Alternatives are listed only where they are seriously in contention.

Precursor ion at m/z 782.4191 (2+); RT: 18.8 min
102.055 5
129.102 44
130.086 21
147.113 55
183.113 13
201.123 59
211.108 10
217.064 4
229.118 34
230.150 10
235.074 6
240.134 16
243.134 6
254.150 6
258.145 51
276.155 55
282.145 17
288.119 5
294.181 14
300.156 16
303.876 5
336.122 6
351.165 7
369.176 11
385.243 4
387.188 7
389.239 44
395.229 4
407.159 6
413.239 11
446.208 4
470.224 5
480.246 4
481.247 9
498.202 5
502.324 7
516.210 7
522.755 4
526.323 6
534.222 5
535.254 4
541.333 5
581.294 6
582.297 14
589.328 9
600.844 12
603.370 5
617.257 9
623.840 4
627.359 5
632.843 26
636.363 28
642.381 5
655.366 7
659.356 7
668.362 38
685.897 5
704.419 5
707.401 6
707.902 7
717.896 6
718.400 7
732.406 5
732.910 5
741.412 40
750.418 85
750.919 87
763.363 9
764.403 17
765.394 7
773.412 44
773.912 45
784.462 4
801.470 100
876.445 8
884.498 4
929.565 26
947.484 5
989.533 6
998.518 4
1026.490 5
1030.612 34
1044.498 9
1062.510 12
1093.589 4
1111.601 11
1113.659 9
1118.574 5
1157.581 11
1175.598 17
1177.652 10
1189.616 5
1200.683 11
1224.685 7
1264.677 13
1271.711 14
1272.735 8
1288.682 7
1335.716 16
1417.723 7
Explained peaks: 147.113 -> y1; 276.155 -> y2; 389.239 -> y3; 502.324 -> y4; 603.370 -> y5; 704.419 -> y6; 801.470 -> y7; 929.565 -> y8; 1030.612 -> y9; 1177.652 -> y10; 589.328 -> y10++; 1264.677 -> y11; 632.843 -> y11++; 1335.716 -> y12; 668.362 -> y12++; 717.896 -> y13++; 229.118 -> b2; 300.156 -> b3; 387.188 -> b4; 534.222 -> b5; 763.363 -> b7; 1062.510 -> b10; 1175.598 -> b11; 1288.682 -> b12; 1417.723 -> b13; 129.102 -> y1-H2O; 130.086 -> y1-NH3; 258.145 -> y2-H2O; 1200.683 -> y11-CH4SO; 600.844 -> y11-CH4SO++; 623.840 -> y11-H2O++; 1271.711 -> y12-CH4SO; 636.363 -> y12-CH4SO++; 659.356 -> y12-H2O++; 685.897 -> y13-CH4SO++; 211.108 -> b2-H2O; 282.145 -> b3-H2O; 369.176 -> b4-H2O; 470.224 -> b5-CH4SO; 516.210 -> b5-H2O; 617.257 -> b6-H2O; 998.518 -> b10-CH4SO; 1044.498 -> b10-H2O; 522.755 -> b10-H2O++; 1111.601 -> b11-CH4SO; 1157.581 -> b11-H2O; 1224.685 -> b12-CH4SO; 102.055 -> a1; 201.123 -> a2; 750.418 -> p-CH4SO++; 773.412 -> p-H2O++; 217.064 -> internal SM(+15.99)-H2O; 230.150 -> internal TK; 235.074 -> internal SM(+15.99); 243.134 -> internal IE; 336.122 -> internal SM(+15.99)T; 407.159 -> internal ASM(+15.99)T; 413.239 -> internal PTTI; 526.323 -> internal PTTII; 655.366 -> internal PTTIIE; 718.400 -> y13++ iso1; 750.919 -> p-CH4SO++ iso1; 773.912 -> p-H2O++ iso1
Sequence: Q(+0.98)VASM(+15.99)TKPTTIIEK [near certain]
Mods: deamidation on Q1 and oxidation on M5; Calculated mass: 1562.8226 Da; Mass error: +0.7 ppm; Matched intensity: 81%; Bonds covered: 13 of 13; Source protein: Fatty acid-binding protein, heart (FABP3, P05413); Residues: 32-45; Organism: Homo sapiens; Neutral mass: 1562.824 Da; Order not fixed by the main ion series: none

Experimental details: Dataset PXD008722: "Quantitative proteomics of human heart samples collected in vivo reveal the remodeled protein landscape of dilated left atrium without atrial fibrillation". The biological source of the sample is Homo sapiens. The sample: material: right atrium biopsy; clinical group: mitral valve regurgitation; fraction: 8. The protease here was trypsin. The spectra come from Q Exactive, and fragmentation was by HCD.